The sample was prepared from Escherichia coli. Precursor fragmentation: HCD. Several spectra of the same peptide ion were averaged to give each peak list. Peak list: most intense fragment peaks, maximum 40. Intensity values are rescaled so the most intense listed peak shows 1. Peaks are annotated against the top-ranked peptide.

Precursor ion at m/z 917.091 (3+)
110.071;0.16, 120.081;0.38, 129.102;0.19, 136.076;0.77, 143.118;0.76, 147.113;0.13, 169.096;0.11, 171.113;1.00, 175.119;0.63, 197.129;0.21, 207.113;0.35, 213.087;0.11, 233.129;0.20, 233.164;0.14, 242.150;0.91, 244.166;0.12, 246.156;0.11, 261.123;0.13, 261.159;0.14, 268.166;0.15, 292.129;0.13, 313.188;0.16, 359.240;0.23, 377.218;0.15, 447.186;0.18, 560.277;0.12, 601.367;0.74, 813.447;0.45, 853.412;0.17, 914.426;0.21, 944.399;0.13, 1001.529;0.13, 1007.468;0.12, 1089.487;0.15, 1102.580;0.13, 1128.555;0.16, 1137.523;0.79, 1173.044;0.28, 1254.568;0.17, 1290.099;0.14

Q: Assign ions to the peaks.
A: 175.119 -> y_1 +R | 246.156 -> y_2 +A | 359.240 -> y_3 +L | 601.367 -> y_5 +LE | 813.447 -> y_7 +PD | 1001.529 -> y_9 +ST | 1102.580 -> y_10 +T | 914.426 -> y_15^2 | 1007.468 -> y_17^2 +AD | 1137.523 -> y_19^2 +PY | 1173.044 -> y_20^2 +A | 1254.568 -> y_21^2 +Y | 1290.099 -> y_22^2 +A | 171.113 -> b_2 +GL | 242.150 -> b_3 +A | 143.118 -> a_2 | 169.096 -> int AP | 213.087 -> int PD | 233.129 -> int PY-28 | 261.123 -> int PY | 447.186 -> int PYAD | 560.277 -> int PYADL | 136.076 -> immonium Y

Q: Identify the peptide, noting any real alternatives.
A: GLAYAPYADLVWC(cam)ETSTPDLELAR, carrying a potassium ion in place of a proton (+37.956 Da) at an undetermined site
Confidence: high, 99%

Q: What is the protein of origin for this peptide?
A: Isocitrate lyase (aceA, P0A9G6), residues 276 to 299.